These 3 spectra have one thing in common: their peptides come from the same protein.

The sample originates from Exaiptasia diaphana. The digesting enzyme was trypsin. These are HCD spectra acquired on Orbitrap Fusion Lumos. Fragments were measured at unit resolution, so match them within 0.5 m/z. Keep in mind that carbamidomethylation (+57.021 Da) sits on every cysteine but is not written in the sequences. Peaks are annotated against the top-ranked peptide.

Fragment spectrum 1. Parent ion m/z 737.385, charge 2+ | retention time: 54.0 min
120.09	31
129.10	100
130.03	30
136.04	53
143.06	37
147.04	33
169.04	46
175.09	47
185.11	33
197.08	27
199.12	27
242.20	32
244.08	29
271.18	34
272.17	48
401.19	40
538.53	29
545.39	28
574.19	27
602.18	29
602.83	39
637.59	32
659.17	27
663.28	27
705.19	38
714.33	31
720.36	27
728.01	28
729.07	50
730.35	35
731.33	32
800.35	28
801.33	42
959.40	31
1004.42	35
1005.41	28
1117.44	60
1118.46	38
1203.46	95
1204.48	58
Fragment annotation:
* 120.09 = Imm-F
* 175.09 = y1
* 271.18 = b3
* 545.39 = y5
* 602.18 = y10++
* 728.01 = precursor-H2O++
* 731.33 = y6
* 959.40 = y8
* 1203.46 = y10
* 1204.48 = y10 13C
Proposed peptides:
1. KAAPFNNWLEGAR (very strong)

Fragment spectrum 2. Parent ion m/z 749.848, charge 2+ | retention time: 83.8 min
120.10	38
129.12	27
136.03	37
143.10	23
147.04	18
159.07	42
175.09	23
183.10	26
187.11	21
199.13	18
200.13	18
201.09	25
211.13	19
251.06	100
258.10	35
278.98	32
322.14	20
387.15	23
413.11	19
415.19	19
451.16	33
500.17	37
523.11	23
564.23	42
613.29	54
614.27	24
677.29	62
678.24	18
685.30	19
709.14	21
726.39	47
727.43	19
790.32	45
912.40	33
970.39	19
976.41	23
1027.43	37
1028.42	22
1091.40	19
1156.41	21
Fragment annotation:
* 136.03 = Imm-Y
* 159.07 = Imm-W
* 175.09 = y1
* 251.06 = a2
* 278.98 = b2
* 322.14 = y2
* 451.16 = y3
* 523.11 = b4
* 564.23 = y4
* 677.29 = y5
* 678.24 = y5 13C
* 709.14 = b5
* 790.32 = y6
* 976.41 = y7
* 1091.40 = y8
Proposed peptides:
1. DYEDWLLIEM(ox)R (very strong)

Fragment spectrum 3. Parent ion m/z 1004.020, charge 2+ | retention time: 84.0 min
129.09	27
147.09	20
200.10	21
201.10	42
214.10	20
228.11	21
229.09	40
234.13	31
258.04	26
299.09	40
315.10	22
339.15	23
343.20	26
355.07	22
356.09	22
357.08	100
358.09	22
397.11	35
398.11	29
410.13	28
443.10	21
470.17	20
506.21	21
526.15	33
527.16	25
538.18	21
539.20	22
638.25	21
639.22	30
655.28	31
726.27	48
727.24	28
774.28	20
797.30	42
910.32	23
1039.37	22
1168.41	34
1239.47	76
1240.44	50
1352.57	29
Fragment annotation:
* 129.09 = y1-H2O
* 147.09 = y1
* 201.10 = a2
* 229.09 = b2
* 234.13 = y2
* 339.15 = b3-H2O
* 357.08 = b3
* 358.09 = b3 13C
* 397.11 = y3
* 470.17 = b4
* 526.15 = y4
* 638.25 = b6-NH3
* 639.22 = y5
* 655.28 = b6
* 726.27 = y6
* 727.24 = y6 13C
* 797.30 = y7
* 910.32 = y8
* 1039.37 = y9
* 1168.41 = y10
* 1239.47 = y11
* 1240.44 = y11 13C
* 1352.57 = y12
Proposed peptides:
1. VEQINAIAEELASLEYSK (very strong)

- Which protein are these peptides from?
  Uncharacterized protein (A0A913WUE9).

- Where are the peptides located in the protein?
  DYEDWLLIEMR (373-383), VEQINAIAEELASLEYSK (447-464), KAAPFNNWLEGAR (513-525).

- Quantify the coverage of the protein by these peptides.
  In residues: 42 of 881, or 5%.